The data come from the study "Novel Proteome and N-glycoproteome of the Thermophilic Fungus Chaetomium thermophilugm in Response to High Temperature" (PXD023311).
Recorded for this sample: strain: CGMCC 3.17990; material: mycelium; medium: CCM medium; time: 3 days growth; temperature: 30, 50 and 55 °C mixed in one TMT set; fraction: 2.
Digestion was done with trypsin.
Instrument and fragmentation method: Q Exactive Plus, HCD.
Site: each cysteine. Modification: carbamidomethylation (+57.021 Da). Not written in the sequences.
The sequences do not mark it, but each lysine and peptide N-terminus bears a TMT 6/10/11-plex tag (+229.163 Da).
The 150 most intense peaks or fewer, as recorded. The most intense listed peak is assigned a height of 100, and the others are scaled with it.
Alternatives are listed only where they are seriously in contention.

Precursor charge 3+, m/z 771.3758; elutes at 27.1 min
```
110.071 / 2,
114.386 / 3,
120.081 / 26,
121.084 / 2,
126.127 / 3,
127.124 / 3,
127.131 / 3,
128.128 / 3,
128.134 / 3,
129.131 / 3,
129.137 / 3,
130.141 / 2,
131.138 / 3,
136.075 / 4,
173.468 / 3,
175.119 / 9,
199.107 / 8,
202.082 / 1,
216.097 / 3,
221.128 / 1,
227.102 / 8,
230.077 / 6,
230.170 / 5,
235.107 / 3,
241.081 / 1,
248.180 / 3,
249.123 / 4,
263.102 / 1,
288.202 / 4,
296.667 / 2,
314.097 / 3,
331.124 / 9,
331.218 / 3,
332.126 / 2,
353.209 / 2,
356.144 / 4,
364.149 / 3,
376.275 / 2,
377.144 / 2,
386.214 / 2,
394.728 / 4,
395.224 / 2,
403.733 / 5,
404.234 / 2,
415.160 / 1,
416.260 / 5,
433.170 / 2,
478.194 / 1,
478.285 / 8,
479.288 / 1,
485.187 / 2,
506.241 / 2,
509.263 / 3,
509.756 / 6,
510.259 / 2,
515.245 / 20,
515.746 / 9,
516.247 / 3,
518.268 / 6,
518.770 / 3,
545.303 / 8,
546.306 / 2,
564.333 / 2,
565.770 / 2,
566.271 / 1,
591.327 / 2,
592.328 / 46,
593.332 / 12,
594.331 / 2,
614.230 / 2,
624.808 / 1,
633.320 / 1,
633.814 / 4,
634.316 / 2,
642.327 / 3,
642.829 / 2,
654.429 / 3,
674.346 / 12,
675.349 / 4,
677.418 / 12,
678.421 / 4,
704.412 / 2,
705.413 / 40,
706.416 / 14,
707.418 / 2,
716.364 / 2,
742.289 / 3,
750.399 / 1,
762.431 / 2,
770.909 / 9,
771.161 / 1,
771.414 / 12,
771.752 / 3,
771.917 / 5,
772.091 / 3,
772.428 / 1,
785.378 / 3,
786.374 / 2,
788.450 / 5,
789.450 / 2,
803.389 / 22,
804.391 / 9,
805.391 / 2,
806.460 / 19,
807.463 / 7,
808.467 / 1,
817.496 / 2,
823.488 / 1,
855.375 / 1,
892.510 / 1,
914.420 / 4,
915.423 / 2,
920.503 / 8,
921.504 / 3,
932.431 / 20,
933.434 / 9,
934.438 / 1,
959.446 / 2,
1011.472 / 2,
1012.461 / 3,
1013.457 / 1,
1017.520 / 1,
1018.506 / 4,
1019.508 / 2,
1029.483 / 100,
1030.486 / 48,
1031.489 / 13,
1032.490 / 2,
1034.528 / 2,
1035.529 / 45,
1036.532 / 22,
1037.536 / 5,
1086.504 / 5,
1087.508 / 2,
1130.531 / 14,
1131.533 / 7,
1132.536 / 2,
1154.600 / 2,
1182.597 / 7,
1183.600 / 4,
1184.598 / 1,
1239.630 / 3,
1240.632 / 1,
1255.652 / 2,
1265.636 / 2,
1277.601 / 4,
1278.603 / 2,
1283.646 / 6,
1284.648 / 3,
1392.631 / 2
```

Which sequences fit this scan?
TFNITNDFTPEEEEQIR - almost certain

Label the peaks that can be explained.
1029.483 y8+; 1030.486 y8+ 13C; 592.328 b3+; 1035.529 b7+; 705.413 b4+; 120.081 imm. F; 803.389 y6+; 1036.532 b7+ 13C; 515.245 y8++; 932.431 y7+; 806.460 b5+; 1130.531 y9+; 706.416 b4+ 13C; 1031.489 y8+ 13C2; 593.332 b3+ 13C; 677.418 a4+; 674.346 y5+; 331.124 int(TND); 515.746 y8++ 13C; 175.119 y1+; 933.434 y7+ 13C; 804.391 y6+ 13C; 920.503 b6+; 545.303 y4+; 227.102 int(PE); 478.285 b2+; 199.107 int(TP); 1131.533 y9+ 13C; 1182.597 b8+; 807.463 b5+ 13C; 1283.646 b9+; 230.077 int(ND); 1037.536 b7+ 13C2; 416.260 y3+; 230.170 cleaved tag; 788.450 b5-H2O+; 356.144 int(PEE); 1018.506 b7-NH3+; 1183.600 b8+ 13C; 914.420 y7-H2O+; 288.202 y2+; 249.123 int(FT); 678.421 a4+ 13C; 1277.601 y10+; 675.349 y5+ 13C; 127.124 reporter ion; 128.128 reporter ion; 1284.648 b9+ 13C; 128.134 reporter ion; 331.218 b1+; 921.504 b6+ 13C; 127.131 reporter ion; 785.378 y6-H2O+; 129.137 reporter ion; 216.097 int(TN); 516.247 y8++ 13C2; 1012.461 y8-NH3+; 129.131 reporter ion; 742.289 int(PEEEEQ); 131.138 reporter ion; 126.127 reporter ion; 364.149 int(DFT); 235.107 int(DF-CO); 564.333 a3+; 130.141 reporter ion; 707.418 b4+ 13C2; 915.423 y7-H2O+ 13C; 789.450 b5-H2O+ 13C; 485.187 int(PEEE); 1154.600 a8+; 1278.603 y10+ 13C; 546.306 y4+ 13C; 805.391 y6+ 13C2; 614.230 int(PEEEE); 506.241 y8-H2O++; 565.770 y9++; 1255.652 a9+; 1011.472 y8-H2O+; 1132.536 y9+ 13C2; 1019.508 b7-NH3+ 13C; 121.084 imm. F 13C; 1392.631 y11+; 377.144 int(NDF); 594.331 b3+ 13C2; 1032.490 y8+ 13C3; 332.126 int(TND) 13C; 1265.636 b9-H2O+; 479.288 b2+ 13C; 892.510 a6+; 1184.598 b8+ 13C2; 1013.457 y8-NH3+ 13C; 808.467 b5+ 13C2; 478.194 int(TNDF); 221.128 int(FT-CO); 566.271 y9++ 13C; 1017.520 b7-H2O+; 263.102 int(DF); 934.438 y7+ 13C2; 202.082 int(ND-CO)

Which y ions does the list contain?
y1, y2, y3, y4, y5, y6, y7, y8, y9, y10 and y11.